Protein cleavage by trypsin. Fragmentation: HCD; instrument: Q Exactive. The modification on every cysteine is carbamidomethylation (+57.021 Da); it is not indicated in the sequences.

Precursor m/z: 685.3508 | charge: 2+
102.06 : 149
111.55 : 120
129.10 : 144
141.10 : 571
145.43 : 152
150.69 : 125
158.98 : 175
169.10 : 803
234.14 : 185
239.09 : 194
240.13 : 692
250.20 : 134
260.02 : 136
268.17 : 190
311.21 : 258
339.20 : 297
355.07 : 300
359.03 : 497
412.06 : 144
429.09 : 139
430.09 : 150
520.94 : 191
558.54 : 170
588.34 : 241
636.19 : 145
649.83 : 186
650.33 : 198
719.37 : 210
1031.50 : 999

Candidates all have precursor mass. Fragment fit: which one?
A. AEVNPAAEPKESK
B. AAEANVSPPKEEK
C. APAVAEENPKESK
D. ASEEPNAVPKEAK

Answer: C
Counting the matched b and y ions gives 3 for A, 1 for B, 7 for C and 1 for D.

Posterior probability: 0.99
Peak labels: 102.06 is E immonium; 129.10 is y1-H2O; 141.10 is a2; 169.10 is b2; 234.14 is y2; 240.13 is b3; 268.17 is internal PAV; 311.21 is a4; 339.20 is b4; 588.34 is y5; 649.83 is y12++; 1031.50 is y9